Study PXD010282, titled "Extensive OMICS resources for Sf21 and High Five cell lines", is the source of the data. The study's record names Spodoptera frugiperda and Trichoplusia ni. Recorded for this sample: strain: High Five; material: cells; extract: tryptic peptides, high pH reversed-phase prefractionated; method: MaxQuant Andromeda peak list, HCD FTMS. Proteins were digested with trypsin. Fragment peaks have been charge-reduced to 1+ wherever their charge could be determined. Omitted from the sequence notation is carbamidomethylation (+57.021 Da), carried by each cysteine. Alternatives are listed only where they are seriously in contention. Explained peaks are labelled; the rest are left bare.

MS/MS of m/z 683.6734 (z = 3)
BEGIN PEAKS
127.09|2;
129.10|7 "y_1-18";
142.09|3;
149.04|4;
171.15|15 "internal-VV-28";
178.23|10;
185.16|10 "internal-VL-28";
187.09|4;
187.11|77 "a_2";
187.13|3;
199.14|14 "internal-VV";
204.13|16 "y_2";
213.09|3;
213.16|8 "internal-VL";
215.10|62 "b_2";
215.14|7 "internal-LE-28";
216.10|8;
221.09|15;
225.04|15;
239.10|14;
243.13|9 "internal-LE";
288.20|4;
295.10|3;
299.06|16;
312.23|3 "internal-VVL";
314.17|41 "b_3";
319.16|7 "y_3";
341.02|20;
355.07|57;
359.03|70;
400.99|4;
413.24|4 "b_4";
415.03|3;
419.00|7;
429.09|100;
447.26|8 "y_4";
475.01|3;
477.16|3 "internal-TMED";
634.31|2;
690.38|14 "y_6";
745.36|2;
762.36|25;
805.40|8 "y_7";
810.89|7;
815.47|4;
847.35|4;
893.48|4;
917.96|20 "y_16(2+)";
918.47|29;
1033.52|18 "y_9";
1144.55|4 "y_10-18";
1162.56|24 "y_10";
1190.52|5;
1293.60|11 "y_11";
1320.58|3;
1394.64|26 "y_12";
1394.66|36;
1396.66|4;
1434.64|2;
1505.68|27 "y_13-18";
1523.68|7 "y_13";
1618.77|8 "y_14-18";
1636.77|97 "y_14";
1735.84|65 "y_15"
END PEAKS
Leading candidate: DVVVLETMEDIDKDKDGK
Reliability: very high
Modifications: none
Elemental formula: C86H145N21O34S
Theoretical neutral mass: 2047.9984 Da
Intensity explained: 55%
Cleavages seen: 13 of 17
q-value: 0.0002
Organism: Trichoplusia ni
Measured neutral mass: 2047.998 Da
Residues whose order the peaks leave open: D1-V2, D10-I11, K13-D14, G17-K18